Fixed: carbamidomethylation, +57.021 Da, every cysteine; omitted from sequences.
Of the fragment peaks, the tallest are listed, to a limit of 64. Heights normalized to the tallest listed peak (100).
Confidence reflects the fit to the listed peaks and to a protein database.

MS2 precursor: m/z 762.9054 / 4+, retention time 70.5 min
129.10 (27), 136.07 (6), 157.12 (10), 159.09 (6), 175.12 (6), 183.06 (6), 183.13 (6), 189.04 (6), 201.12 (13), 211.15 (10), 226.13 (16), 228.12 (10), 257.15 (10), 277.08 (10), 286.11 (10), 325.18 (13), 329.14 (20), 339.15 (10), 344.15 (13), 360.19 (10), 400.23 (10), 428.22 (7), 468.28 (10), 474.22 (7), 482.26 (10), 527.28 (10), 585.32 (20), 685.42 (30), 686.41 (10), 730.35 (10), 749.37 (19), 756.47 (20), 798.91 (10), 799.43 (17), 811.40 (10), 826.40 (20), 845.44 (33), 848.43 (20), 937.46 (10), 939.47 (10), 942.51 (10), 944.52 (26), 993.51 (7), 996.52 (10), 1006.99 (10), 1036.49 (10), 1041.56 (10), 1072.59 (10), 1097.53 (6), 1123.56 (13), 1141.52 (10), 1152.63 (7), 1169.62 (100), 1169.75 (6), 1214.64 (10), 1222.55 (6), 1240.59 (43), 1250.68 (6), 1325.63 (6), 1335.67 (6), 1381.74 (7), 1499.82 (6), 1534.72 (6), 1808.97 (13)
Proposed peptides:
1) DKPLEADGIDSVIVVDNVPQVGQDRLEK (0.90)
Modifications: none
Precursor error: +4.9 ppm
Share of listed intensity explained: 50%
Backbone bonds with an ion: 11 of 27
Order taken from the database: D1-G8, D10-S11, D16-V18, G22-K28
Interpreted peaks:
1169.62 → y(10)
1240.59 → b(12)
845.44 → y(7)
129.10 → y(1)-18
944.52 → y(8)
848.43 → y(15)^2
585.32 → y(10)^2
826.40 → b(8)
329.14 → int VDN
749.37 → y(13)^2
325.18 → int VPQ
1808.97 → y(16)
939.47 → b(9)
798.91 → y(14)^2
468.28 → int KPLE
1036.49 → b(10)-18
1072.59 → y(9)
1141.52 → b(11)
1250.68 → y(11)-18
1335.67 → b(13)-18

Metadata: Origin (species): Cyprinus carpio. Sample details: material: skin mucus; treatment: Ichthyophthirius multifiliis exposure by cohabitation; time: 9 days post-exposure; group: exposed 9 days. Digestion protease: trypsin. Run on TripleTOF 5600.